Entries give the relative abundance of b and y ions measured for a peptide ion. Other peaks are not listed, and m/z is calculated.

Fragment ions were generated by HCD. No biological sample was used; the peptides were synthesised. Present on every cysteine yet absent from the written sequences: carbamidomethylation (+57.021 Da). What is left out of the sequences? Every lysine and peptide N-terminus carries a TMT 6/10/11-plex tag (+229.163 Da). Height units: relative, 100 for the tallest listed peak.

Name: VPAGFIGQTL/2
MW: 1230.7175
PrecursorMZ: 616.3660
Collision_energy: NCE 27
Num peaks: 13
132.10 4 y1
233.15 52 y2
329.24 30 b1
361.21 4 y3
418.23 3 y4
497.33 6 b3
531.31 6 y5
554.35 16 b4
701.42 100 b5
814.50 76 b6
871.52 34 b7
903.49 5 y9
999.58 39 b8

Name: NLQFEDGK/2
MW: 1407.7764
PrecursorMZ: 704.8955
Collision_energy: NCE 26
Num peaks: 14
344.21 27 b1
376.28 6 y1
433.30 100 y2
457.30 22 b2
548.32 17 y3
585.36 28 b3
677.37 14 y4
732.42 9 b4
824.44 20 y5
861.47 14 b5
952.49 18 y6
976.49 75 b6
1033.52 3 b7
1065.58 13 y7

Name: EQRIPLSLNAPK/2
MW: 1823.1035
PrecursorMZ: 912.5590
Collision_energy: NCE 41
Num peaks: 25
359.21 17 b1
376.28 43 y1
473.33 100 y2
487.27 12 b2
527.32 4 b7^2
544.37 17 y3
583.86 3 b8^2
640.88 17 b9^2
643.37 42 b3
658.41 12 y4
669.43 2 y10^2
676.40 3 b10^2
733.46 18 y11^2
756.46 7 b4
771.49 4 y5
858.52 13 y6
966.59 6 b6
1053.63 3 b7
1068.66 20 y8
1166.71 6 b8
1181.75 2 y9
1280.75 16 b9
1351.79 7 b10
1448.84 2 b11
1465.91 5 y11

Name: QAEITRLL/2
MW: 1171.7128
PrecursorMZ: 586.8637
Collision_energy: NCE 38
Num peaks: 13
132.10 14 y1
245.19 17 y2
358.23 48 b1
429.27 27 b2
464.77 100 b6^2
502.33 15 y4
521.32 21 b7^2
558.31 95 b3
615.42 30 y5
671.39 61 b4
744.46 20 y6
772.44 35 b5
815.50 46 y7

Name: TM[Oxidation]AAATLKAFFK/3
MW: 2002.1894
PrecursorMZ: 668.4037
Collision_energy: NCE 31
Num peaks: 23
331.22 41 b1
376.28 41 y1
478.25 10 b2
523.34 42 y2
549.29 8 b3
549.86 36 y5^2
606.40 32 y6^2
620.33 10 b4
631.88 68 b8^2
656.92 22 y7^2
667.40 37 b9^2
670.41 51 y3
691.36 10 b5
692.44 31 y8^2
727.96 34 y9^2
740.93 34 b10^2
741.45 100 y4
763.48 34 y10^2
814.47 22 b11^2
837.00 25 y11^2
905.50 7 b7
1098.71 14 y5
1627.93 7 b11